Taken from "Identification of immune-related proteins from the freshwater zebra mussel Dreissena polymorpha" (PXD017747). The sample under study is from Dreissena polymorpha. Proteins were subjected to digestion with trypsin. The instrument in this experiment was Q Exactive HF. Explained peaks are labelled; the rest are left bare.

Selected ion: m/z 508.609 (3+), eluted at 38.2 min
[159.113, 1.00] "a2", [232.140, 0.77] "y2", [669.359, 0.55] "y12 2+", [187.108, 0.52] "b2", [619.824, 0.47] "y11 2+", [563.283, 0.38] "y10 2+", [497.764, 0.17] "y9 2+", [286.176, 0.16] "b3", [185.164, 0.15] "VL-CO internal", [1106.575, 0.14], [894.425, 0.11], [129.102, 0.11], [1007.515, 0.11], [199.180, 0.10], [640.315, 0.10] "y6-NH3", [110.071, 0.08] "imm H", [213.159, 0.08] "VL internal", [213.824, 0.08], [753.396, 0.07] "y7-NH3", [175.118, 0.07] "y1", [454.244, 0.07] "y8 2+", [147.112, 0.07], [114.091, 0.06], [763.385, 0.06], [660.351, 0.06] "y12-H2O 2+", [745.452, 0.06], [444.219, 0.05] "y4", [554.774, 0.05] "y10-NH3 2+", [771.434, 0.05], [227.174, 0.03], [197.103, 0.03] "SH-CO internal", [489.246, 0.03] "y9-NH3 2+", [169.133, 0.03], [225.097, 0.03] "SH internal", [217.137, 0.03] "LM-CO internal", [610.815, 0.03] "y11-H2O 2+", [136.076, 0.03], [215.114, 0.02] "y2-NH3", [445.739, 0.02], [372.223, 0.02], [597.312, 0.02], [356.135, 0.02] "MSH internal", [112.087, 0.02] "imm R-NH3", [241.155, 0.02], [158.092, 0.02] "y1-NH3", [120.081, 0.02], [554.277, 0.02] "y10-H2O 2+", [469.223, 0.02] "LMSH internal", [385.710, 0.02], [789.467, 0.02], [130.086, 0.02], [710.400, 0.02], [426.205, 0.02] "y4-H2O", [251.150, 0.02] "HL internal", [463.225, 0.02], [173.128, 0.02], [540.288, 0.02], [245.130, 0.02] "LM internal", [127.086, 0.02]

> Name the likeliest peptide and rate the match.
SVVLMSHLGRPDGR 99%